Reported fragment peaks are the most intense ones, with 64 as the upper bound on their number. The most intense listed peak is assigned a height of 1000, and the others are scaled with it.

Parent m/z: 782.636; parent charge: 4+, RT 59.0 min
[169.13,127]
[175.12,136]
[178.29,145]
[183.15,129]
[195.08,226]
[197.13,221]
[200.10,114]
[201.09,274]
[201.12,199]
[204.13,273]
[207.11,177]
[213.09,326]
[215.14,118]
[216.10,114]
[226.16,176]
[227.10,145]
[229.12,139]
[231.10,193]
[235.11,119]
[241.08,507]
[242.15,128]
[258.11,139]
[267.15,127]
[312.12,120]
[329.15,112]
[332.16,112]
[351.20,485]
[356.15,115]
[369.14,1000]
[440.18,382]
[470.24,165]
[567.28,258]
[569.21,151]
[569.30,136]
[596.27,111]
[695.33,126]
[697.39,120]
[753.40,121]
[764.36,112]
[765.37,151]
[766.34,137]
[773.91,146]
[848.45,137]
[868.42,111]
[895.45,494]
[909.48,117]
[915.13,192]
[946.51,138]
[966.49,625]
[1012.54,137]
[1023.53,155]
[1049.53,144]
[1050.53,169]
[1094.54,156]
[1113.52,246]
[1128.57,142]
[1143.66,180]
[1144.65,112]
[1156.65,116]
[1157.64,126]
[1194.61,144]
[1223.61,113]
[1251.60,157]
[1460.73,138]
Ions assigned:
m/z 204.13: y2
m/z 569.30: y12++
m/z 1194.61: y13
m/z 773.91: y17++
m/z 895.45: y20++
m/z 235.11: b2
m/z 1023.53: y11-NH3
m/z 1049.53: y23-H2O++
m/z 207.11: a2
Peptide: SFSMQ[+0.9840]DLTTIRGDGAPAPSGPPPPGTGRSSGK
Conf.: unlikely
Other contenders: SFSMQDLTTIRGDGAPAPSGPPPPGTGRSSGK as its M+1 isotope (unlikely)
Deamidation and a 13C precursor both add about 1 Da.

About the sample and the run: For digestion, trypsin was used. Instrument used: Orbitrap Fusion Lumos.